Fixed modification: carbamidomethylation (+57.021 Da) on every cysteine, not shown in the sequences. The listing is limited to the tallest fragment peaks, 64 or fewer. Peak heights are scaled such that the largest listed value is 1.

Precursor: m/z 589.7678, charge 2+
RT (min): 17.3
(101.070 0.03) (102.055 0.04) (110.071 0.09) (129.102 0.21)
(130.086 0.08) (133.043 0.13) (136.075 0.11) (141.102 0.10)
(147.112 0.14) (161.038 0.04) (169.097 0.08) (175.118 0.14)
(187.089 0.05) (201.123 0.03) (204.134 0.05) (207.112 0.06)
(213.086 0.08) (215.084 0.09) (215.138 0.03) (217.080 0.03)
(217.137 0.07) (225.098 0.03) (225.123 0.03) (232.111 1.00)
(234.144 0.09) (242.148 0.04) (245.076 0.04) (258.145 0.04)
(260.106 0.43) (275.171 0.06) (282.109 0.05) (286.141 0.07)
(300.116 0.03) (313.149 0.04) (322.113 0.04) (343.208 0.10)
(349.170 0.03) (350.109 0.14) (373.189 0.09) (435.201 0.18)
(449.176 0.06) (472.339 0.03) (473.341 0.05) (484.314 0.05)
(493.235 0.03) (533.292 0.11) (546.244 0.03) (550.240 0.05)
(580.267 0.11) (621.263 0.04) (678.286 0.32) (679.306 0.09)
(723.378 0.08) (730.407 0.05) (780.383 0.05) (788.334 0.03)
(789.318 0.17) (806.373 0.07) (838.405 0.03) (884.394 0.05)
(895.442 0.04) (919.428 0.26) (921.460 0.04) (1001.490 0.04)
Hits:
#1 CVLQGADCGAK, probability 0.99
Mods: only the fixed ones
Theoretical neutral mass: 1177.5220 Da
Precursor mass error: -0.8 ppm
Matched intensity: 54%
Cleavages seen: 7 of 10
Source protein: UDP-N-acetylhexosamine pyrophosphorylase-like protein 1 (UAP1L1, Q3KQV9)
Position in protein: 271-281
Protein's organism: Homo sapiens
Neutral mass: 1177.521 Da
Assigned peaks: 101.070 (immonium Q); 129.102 (y(1)-H2O); 130.086 (y(1)-NH3); 133.043 (a(1)); 147.112 (y(1)); 201.123 (y(2)-NH3); 232.111 (a(2)); 242.148 (internal LQ); 258.145 (y(3)-NH3); 260.106 (b(2)); 275.171 (y(3)); 373.189 (b(3)); 435.201 (y(4)); 621.263 (y(6)); 678.286 (y(7)); 788.334 (y(8)-H2O); 789.318 (y(8)-NH3); 919.428 (y(9))

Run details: Origin (species): Homo sapiens. Sample conditions: run type: fraction series; strain: MHCC97H; material: cells; health: hepatocellular carcinoma; method: Q Exactive, data-dependent LC-MS/MS. The spectra were recorded with HCD fragmentation.